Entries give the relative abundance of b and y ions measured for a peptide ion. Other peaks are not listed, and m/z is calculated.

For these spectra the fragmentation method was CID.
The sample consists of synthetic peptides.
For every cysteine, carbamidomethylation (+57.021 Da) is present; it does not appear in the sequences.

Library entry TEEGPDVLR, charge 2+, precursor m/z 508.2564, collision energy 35
175.119;3 y1
231.098;54 b2
288.203;14 y2
300.179;1 y5 2+
360.140;16 b3
387.271;5 y3
393.211;6 y7 2+
417.162;8 b4
457.733;3 y8 2+
599.351;20 y5
629.241;2 b6
656.373;47 y6
728.310;3 b7
785.415;100 y7
841.394;2 b8

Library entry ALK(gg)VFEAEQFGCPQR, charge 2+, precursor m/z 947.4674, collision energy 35
400.230;75 y3
427.266;42 b3
437.245;1 b7 2+
501.766;3 b8 2+
511.230;2 y8 2+
526.335;39 b4
546.748;2 y9 2+
560.261;47 y4
565.796;2 b9 2+
611.269;2 y10 2+
617.282;100 y5
667.841;2 b11 2+
673.403;28 b5
684.804;10 y11 2+
734.338;1 y12 2+
747.856;6 b12 2+
764.351;78 y6
796.382;3 b13 2+
802.446;49 b6
855.407;79 y13 2+
860.412;7 b14 2+
873.483;44 b7
892.409;53 y7
911.949;14 y14 2+
1002.525;37 b8
1021.452;72 y8
1092.489;79 y9
1130.584;35 b9
1221.532;57 y10
1277.652;49 b10
1334.674;29 b11
1368.600;92 y11
1467.669;46 y12
1494.705;69 b12
1591.757;2 b13
1719.816;12 b14

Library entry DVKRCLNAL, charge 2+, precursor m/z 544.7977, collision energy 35
203.139;3 y2
215.103;6 b2
317.182;2 y3
386.710;4 b6 2+
430.266;4 y4
437.750;29 y7 2+
443.732;10 b7 2+
479.250;32 b8 2+
487.284;100 y8 2+
499.299;8 b4
590.297;1 y5
659.329;2 b5
746.398;11 y6
772.413;11 b6
874.493;5 y7
886.456;3 b7
957.493;1 b8

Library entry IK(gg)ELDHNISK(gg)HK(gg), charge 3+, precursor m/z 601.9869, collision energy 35
243.140;6 b3 2+
261.156;15 y1
299.682;2 b4 2+
320.680;1 y3 2+
356.229;8 b2
357.195;2 b5 2+
364.196;3 y4 2+
398.215;16 y2
420.738;4 y5 2+
425.725;19 b6 2+
477.759;15 y6 2+
482.746;57 b7 2+
485.272;13 b3
539.288;40 b8 2+
546.289;62 y7 2+
582.804;100 b9 2+
640.353;9 y3
660.344;29 y9 2+
703.873;8 b10 2+
713.383;21 b5
724.866;52 y10 2+
727.385;47 y4
772.402;19 b11 2+
840.469;20 y5
845.935;46 y11 2+
850.442;10 b6
954.512;6 y6
964.485;3 b7
1077.569;2 b8

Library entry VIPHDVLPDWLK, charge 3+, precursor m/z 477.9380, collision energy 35
213.160;14 b2
329.682;6 y5 2+
331.187;3 b6 2+
387.729;6 b7 2+
562.298;1 b5
610.327;100 y10 2+
658.356;11 y5
661.367;5 b6
774.451;2 b7

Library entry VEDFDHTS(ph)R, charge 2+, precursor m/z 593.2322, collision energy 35
175.119;11 y1
229.118;30 b2
342.117;12 y2
344.145;52 b3
348.129;2 y5 2+
421.663;83 y6 2+
422.677;18 b7 2+
443.165;37 y3
479.177;100 y7 2+
491.214;23 b4
506.176;21 b8 2+
543.698;39 y8 2+
580.224;59 y4
606.241;51 b5
695.251;31 y5
743.299;56 b6
842.319;64 y6
844.347;17 b7
957.346;54 y7
1011.346;10 b8
1086.389;5 y8

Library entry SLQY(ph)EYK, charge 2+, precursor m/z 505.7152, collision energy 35
201.123;26 b2
329.182;17 b3
405.657;79 y5 2+
462.199;8 y6 2+
682.248;100 y4
810.307;23 y5
864.318;2 b6

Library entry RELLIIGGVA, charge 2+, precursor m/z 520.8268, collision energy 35
303.166;6 y4
416.250;13 y5
426.769;7 b8 2+
476.303;100 b9 2+
512.319;10 b4
529.334;1 y6
625.403;13 b5
738.487;13 b6
795.509;3 b7
852.530;17 b8

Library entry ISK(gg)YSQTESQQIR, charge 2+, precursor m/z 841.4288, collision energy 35
288.203;7 y2
380.701;1 y6 2+
416.262;16 y3
431.225;1 y7 2+
443.261;15 b3
495.254;4 y8 2+
526.256;2 b8 2+
544.320;17 y4
606.325;28 b4
631.352;56 y5
693.357;10 b5
741.371;63 y11 2+
760.395;37 y6
784.887;59 y12 2+
821.415;17 b6
861.442;60 y7
922.463;10 b7
989.501;31 y8
1051.505;26 b8
1076.533;100 y9
1138.537;8 b9
1239.596;67 y10
1266.596;10 b10
1394.655;9 b11
1507.739;16 b12

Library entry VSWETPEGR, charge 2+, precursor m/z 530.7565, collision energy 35
175.119;11 y1
187.108;5 b2
232.140;4 y2
344.667;1 y6 2+
361.183;1 y3
373.187;3 b3
437.706;100 y7 2+
458.236;60 y4
481.222;13 y8 2+
502.230;31 b4
559.283;54 y5
603.277;16 b5
688.326;31 y6
700.330;2 b6
829.373;3 b7
874.405;22 y7
886.394;8 b8
961.437;6 y8